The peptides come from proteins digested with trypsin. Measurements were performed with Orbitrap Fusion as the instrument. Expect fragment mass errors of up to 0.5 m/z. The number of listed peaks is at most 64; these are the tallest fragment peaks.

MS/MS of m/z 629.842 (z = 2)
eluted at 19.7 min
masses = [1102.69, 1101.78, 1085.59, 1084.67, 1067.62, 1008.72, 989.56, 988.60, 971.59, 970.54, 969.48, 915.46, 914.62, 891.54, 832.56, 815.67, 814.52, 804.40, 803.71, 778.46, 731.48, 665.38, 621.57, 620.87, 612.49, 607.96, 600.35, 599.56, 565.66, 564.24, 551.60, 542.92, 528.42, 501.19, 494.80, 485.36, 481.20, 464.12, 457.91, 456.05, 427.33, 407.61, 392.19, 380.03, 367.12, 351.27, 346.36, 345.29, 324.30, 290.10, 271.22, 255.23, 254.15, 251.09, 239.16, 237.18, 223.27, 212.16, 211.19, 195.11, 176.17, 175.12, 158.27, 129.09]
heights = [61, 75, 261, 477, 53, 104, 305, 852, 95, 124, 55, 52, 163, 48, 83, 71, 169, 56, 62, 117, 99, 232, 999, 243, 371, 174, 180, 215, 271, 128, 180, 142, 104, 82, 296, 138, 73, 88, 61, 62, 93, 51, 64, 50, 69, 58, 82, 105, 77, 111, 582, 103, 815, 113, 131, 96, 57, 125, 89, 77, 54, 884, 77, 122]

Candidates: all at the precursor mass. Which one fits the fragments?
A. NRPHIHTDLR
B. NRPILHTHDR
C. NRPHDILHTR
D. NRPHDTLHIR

(B)
b and y ions with a match: 8 for A, 17 for B, 8 for C and 8 for D.

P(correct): 99%
Fragment annotation:
175.12 y(1)+ +R
290.10 y(2)+ +D
427.33 y(3)+ +H
528.42 y(4)+ +T
665.38 y(5)+ +H
778.46 y(6)+ +L
891.54 y(7)+ +I
988.60 y(8)+ +P
494.80 y(8)++
271.22 b(2)+ +NR
481.20 b(4)+ +PI
731.48 b(6)+ +LH
832.56 b(7)+ +T
969.48 b(8)+ +H
485.36 b(8)++
1084.67 b(9)+ +D
542.92 b(9)++
158.27 y(1)-NH3+
324.30 y(5)-H2O++
970.54 y(8)-H2O+
254.15 b(2)-NH3+
351.27 b(3)-NH3+
814.52 b(7)-H2O+
1067.62 b(9)-NH3+
620.87 parent-H2O++
815.67 b(7)-H2O+ 13C
989.56 y(8)+ 13C
1085.59 b(9)+ 13C